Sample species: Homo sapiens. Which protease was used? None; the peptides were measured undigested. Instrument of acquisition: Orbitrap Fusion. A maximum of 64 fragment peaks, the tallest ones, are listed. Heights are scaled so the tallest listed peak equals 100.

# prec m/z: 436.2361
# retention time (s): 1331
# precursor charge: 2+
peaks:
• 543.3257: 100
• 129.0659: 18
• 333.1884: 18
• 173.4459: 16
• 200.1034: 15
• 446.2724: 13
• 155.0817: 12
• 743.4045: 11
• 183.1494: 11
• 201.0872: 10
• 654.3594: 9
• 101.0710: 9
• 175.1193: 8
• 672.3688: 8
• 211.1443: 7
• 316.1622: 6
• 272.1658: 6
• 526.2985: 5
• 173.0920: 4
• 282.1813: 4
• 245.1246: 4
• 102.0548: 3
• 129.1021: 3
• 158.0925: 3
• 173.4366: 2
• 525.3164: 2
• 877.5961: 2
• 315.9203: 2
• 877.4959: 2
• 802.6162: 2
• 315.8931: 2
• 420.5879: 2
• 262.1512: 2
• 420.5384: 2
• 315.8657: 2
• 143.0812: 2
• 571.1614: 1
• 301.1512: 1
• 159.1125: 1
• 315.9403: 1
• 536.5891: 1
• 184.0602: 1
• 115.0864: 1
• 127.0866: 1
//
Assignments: a2 at 101.07, immonium E at 102.05, internal AA-CO at 115.09, b2 at 129.07, internal AA at 143.08, y1-NH3 at 158.09, internal AE-CO at 173.09, y1 at 175.12, internal PI-CO at 183.15, b3 at 200.10, internal AE at 201.09, internal PI at 211.14, y2-NH3 at 245.12, y2 at 262.15, y5 2+ at 272.17, internal PIA at 282.18, y3-NH3 at 316.16, y3 at 333.19, y4 at 446.27, y5-H2O at 525.32, y5-NH3 at 526.30, y5 at 543.33, y6-H2O at 654.36, y6 at 672.37, y7 at 743.40
Rank 1: GAAEPIASR (confidence 99%)
PTMs: none
Molecular formula: C36H62N12O13
Mass error: +2.0 ppm
Matched intensity: 83%
Bond coverage: 7 of 8
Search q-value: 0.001
Taxon: Homo sapiens
Order taken from the database: G1-A2